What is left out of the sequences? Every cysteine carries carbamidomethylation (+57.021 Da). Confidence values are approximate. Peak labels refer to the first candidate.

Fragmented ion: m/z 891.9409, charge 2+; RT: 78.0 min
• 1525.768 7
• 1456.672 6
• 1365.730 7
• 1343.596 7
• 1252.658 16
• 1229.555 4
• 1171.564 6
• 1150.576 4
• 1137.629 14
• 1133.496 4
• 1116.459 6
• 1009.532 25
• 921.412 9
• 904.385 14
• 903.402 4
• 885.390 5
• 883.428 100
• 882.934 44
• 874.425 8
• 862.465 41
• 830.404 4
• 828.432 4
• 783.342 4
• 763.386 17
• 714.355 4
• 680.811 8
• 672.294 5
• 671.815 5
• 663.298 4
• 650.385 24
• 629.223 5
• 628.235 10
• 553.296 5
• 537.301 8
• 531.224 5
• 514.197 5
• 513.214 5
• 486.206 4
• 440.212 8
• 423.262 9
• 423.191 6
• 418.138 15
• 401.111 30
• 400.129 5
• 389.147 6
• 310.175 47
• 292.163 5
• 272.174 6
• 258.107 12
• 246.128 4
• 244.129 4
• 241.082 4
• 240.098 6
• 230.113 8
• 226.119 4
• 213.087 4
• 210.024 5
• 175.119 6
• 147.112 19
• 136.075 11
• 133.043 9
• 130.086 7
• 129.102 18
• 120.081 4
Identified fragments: [(147.112, "y_1 +K"), (310.175, "y_2 +Y"), (423.262, "y_3 +I"), (537.301, "y_4 +N"), (650.385, "y_5 +L"), (862.465, "y_7 +PD"), (1009.532, "y_8 +F"), (1137.629, "y_9 +K"), (1252.658, "y_10 +D"), (1365.730, "y_11 +I"), (1525.768, "y_12 +C"), (763.386, "y_12²⁺"), (258.107, "b_2 +QE"), (418.138, "b_3 +C"), (531.224, "b_4 +I"), (921.412, "b_7 +DKF"), (1133.496, "b_9 +PD"), (680.811, "b_11²⁺ +LN"), (129.102, "y_1-H2O"), (130.086, "y_1-NH3"), (292.163, "y_2-H2O"), (240.098, "b_2-H2O"), (241.082, "b_2-NH3"), (400.129, "b_3-H2O"), (401.111, "b_3-NH3"), (513.214, "b_4-H2O"), (514.197, "b_4-NH3"), (628.235, "b_5-H2O"), (629.223, "b_5-NH3"), (903.402, "b_7-H2O"), (904.385, "b_7-NH3"), (1116.459, "b_9-NH3"), (1229.555, "b_10-NH3"), (1343.596, "b_11-NH3"), (672.294, "b_11-NH3²⁺"), (1456.672, "b_12-NH3"), (230.113, "a_2"), (882.934, "p-H2O²⁺"), (883.428, "p-NH3²⁺"), (213.087, "internal PD"), (244.129, "internal DK"), (389.147, "internal CID"), (440.212, "internal PDLN"), (553.296, "internal PDLNI"), (120.081, "imm. F"), (133.043, "imm. C(cam)"), (136.075, "imm. Y")]
Likeliest peptide: QECIDKFPDLNIYK - almost certain
Modified residues: only the fixed ones
Precursor error: +0.8 ppm
Explained intensity: 89%
From protein: Uncharacterized protein (AXG93_4009s1230, A0A176W3T7)
Residues: 203-216
Organism: Marchantia polymorpha

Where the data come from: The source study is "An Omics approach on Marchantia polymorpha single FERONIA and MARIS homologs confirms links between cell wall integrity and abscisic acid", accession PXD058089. Biological source: Marchantia polymorpha. Experimental condition: run type: fraction series; material: thallus with rhizoids; pooled conditions: Tak-1, Tak-2, Mpfer-1, Mpmri-1; extract: strong cation exchange fractionation; fraction: SCX fraction 7. The protease here was trypsin. Data were collected with HCD fragmentation on Q Exactive Plus.